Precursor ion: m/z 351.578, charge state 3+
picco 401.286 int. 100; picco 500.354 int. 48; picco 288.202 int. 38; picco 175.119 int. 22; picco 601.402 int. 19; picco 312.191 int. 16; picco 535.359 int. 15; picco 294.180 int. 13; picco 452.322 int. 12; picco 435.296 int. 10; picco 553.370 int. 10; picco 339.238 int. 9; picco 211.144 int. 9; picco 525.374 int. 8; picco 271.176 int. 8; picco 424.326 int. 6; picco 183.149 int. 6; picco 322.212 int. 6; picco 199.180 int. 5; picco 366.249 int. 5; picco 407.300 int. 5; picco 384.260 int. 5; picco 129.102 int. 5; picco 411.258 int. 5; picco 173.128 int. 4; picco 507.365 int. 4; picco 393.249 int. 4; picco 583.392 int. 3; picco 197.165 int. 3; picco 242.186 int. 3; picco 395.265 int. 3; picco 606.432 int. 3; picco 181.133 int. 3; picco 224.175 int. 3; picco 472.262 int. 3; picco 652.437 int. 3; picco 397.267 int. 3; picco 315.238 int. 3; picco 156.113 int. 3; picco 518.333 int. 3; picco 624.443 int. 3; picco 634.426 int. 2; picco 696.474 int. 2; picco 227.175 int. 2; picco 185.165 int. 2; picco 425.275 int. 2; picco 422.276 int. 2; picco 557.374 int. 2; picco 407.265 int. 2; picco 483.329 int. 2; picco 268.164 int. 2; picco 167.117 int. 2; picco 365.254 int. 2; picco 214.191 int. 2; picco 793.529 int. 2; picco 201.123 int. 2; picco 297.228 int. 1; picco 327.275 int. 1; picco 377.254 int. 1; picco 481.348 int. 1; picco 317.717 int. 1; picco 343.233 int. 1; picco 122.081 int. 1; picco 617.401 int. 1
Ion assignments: 401.29 = y3 | 500.35 = y4 | 288.20 = y2 | 175.12 = y1 | 601.40 = y5 | 312.19 = int. PLT | 535.36 = b5-18 | 294.18 = int. PLT-18 | 452.32 = b4 | 435.30 = b4-17 | 553.37 = b5 | 339.24 = b3 | 211.14 = int. LP | 525.37 = a5 | 271.18 = y2-17 | 424.33 = a4 | 183.15 = int. LP-28 | 322.21 = b3-17 | 199.18 = int. LL-28 | 384.26 = y3-17 | 411.26 = int. PLTV | 173.13 = int. TV-28 | 583.39 = y5-18 | 242.19 = b2 | 224.18 = b2-18 | 652.44 = b6 | 397.27 = y7-18(2+) | 624.44 = a6 | 634.43 = b6-18 | 696.47 = y6-18 | 227.18 = int. LL | 425.28 = int. LPLT | 483.33 = y4-17 | 214.19 = a2 | 793.53 = y7-18 | 201.12 = int. TV | 317.72 = b6-18(2+)
Likeliest peptide: KLPLTVLLR (confident)
Modified residues: none; Theoretical neutral mass: 1051.7118 Da; Share of listed intensity explained: 86%; Bond coverage: 7 of 8; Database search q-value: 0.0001; Protein match: DNA-directed RNA polymerase subunit beta (rpoB, Q932F8); Protein positions: 189-197; Taxon: Staphylococcus aureus; Observed mass: 1051.712 Da; Residues the ladder does not order: K1-L2

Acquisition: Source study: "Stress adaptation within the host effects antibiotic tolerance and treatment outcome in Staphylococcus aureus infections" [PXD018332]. Source species: Staphylococcus aureus. Conditions of this sample: extract: insoluble protein fraction, trypsin digest. Proteolysis: trypsin. Data acquired on Q Exactive.